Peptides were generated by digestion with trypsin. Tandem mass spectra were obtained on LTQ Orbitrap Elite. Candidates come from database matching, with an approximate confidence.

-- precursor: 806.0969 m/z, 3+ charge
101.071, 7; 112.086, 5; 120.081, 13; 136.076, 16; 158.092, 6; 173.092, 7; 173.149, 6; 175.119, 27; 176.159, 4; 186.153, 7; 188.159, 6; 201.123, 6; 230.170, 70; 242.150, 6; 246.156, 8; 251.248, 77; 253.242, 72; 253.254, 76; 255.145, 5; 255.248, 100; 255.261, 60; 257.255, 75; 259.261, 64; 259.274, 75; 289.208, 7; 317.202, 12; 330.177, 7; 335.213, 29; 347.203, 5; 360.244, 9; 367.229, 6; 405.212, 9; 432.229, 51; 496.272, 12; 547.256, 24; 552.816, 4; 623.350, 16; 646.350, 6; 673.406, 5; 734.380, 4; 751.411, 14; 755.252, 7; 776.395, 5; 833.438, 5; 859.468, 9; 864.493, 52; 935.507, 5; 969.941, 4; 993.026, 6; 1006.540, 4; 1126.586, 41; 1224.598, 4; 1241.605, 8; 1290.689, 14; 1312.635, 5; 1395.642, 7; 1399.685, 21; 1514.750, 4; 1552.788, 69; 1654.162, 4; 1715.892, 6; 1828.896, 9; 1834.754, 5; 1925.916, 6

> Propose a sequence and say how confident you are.
[TMT6plex]-SN[Deamidated]DK[TMT6plex]LSADFDIQYLTAR (99%)

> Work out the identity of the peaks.
230.170 → intact tag
1552.788 → b10
864.493 → y7
432.229 → b2
1126.586 → y9
175.119 → y1
547.256 → b3
1399.685 → y12
623.350 → y5
136.076 → immonium Y
1290.689 → b8
751.411 → y6
120.081 → immonium F
317.202 → b1
405.212 → internal-IQY
1241.605 → y10
246.156 → y2
101.071 → immonium Q
289.208 → a1
330.177 → y3-NH3
158.092 → y1-NH3
993.026 → y15^2+
347.203 → y3
833.438 → b11^2+
673.406 → internal-DK[TMT6plex]LS
112.086 → immonium R-NH3
935.507 → y14^2+
552.816 → b6^2+
1224.598 → y10-NH3
734.380 → y6-NH3

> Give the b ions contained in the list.
b1, b2, b3, b6, b8, b10 and b11.

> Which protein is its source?
VWFD domain-containing protein (MGAL_10B086551, A0A8B6HLW0), residues 414 to 430; the same sequence is also encoded elsewhere (other genes: 1).